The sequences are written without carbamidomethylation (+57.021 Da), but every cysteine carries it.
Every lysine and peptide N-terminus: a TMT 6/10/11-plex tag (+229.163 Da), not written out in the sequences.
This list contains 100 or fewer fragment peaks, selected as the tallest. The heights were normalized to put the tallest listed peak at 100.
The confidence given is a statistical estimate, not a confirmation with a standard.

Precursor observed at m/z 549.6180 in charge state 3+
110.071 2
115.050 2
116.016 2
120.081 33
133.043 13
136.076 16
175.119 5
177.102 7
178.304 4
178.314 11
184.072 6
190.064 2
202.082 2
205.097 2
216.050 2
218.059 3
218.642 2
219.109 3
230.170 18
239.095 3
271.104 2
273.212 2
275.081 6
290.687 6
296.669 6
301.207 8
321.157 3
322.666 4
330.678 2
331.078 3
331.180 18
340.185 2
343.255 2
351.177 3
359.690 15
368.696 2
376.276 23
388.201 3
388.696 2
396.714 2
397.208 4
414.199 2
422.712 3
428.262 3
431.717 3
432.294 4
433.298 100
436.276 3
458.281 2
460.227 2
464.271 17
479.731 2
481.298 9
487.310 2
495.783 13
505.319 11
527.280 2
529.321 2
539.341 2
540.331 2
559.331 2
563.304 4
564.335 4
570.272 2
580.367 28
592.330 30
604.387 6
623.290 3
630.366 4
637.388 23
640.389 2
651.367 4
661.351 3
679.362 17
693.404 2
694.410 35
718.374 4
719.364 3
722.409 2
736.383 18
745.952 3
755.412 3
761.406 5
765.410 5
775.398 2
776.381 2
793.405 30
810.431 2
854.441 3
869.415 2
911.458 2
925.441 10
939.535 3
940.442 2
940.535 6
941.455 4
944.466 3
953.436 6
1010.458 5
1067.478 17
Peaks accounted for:
- 376.276: y1 +K
- 433.298: y2 +G
- 580.367: y3 +F
- 290.687: y3++
- 637.388: y4 +G
- 694.410: y5 +G
- 854.441: y6 +C
- 911.458: y7 +G
- 301.207: b1 +A
- 464.271: b2 +Y
- 592.330: b3 +Q
- 679.362: b4 +S
- 736.383: b5 +G
- 793.405: b6 +G
- 953.436: b7 +C
- 1010.458: b8 +G
- 1067.478: b9 +G
- 661.351: b4-H2O
- 718.374: b5-H2O
- 719.364: b5-NH3
- 775.398: b6-H2O
- 776.381: b6-NH3
- 273.212: a1
- 436.276: a2
- 564.335: a3
- 651.367: a4
- 765.410: a6
- 925.441: a7
- 115.050: GG internal
- 177.102: GF-CO internal
- 184.072: SGG-H2O internal
- 190.064: GC-CO internal
- 202.082: SGG internal
- 205.097: GF internal
- 218.059: GC internal
- 275.081: GGC internal
- 120.081: imm. F
- 133.043: imm. C(cam)
- 136.076: imm. Y
- 230.170: tag ion
Likeliest peptide: AYQSGGCGGFGK [99%]
Formula: C66[13C]8H113N17[15N]2O21S; Calculated monoisotopic mass: 1645.8288 Da; Mass error: +2.0 ppm; Share of listed intensity explained: 69%; Bonds covered: 11 of 11; Precursor neutral mass: 1645.832 Da; Order not fixed by the main ion series: none
Further peaks fit a co-eluting peptide: GIETMYR/2 at m/z 549.80, with y1 175.119, b3 529.321, y4 570.272, b4 630.366, b5 761.406

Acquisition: Species sampled: Arabidopsis thaliana. The protease here was trypsin. Mass spectrometer Orbitrap Fusion Lumos, fragmentation HCD.